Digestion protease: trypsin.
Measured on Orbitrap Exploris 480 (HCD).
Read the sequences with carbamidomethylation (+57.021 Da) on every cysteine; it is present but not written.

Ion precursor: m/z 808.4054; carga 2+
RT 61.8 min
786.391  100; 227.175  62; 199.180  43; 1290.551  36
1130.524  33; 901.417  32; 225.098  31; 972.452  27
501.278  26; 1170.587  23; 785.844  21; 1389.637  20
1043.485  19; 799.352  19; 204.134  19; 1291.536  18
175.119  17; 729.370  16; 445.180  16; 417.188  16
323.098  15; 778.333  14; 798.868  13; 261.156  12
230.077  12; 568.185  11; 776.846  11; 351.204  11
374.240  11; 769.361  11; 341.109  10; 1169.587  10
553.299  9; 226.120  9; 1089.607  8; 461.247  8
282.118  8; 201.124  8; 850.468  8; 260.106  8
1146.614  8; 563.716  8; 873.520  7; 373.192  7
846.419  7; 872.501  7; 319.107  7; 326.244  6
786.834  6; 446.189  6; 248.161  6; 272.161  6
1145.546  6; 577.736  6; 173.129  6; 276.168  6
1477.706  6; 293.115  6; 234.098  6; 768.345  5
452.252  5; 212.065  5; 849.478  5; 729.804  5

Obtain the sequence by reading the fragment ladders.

Precursor: m/z 808.4054; charge: 2+; neutral mass: 1614.796 Da.

In the y series, reading runs from the C-terminus and begins at water plus a proton (19.018):
y1 175.119: +156.101 = R
y2 276.168: +101.049 = T
y4 501.278: +225.110 = possibly P + Q
y6 729.370: +228.092 = possibly D + L/I, or E + V, or M + P, or N + N
y7 786.391: +57.021 = G
y8 901.417: +115.026 = D
y9 972.452: +71.035 = A
y10 1043.485: +71.033 = A
y11 1130.524: +87.039 = S
y12 1290.551: +160.027 = C(+57.02)
y13 1389.637: +99.086 = V
Whole peptide (MH+) minus the last y ion: 226.17 = a mass that would fit L/I + L/I

b ladder from the N-terminus, baseline proton = 1.007:
b2 227.175: +226.168 = a mass that would fit L/I + L/I
b3 326.244: +99.069 = V

Combined: {226.168}VCSAADG{228.092}{225.110}TR. These steps give only the mass of each gap.

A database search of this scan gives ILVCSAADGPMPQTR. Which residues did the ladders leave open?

226.168: IL, 226.168 by calculation
228.092: PM, 228.093 by calculation
225.110: PQ, 225.111 by calculation
Total: 1614.786 Da calculated, 1614.796 Da from the precursor.

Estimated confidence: probable
Ion assignments:
ion	m/z
y1	175.12
y2	276.17
y4	501.28
y6	729.37
y7	786.39
y8	901.42
y9	972.45
y10	1043.49
y11	1130.52
y12	1290.55
y13	1389.64
b2	227.18
b3	326.24
y7-NH3	769.36
a2	199.18
int. PQ	226.12
int. VC	260.11
int. CSA	319.11
int. LVC	373.19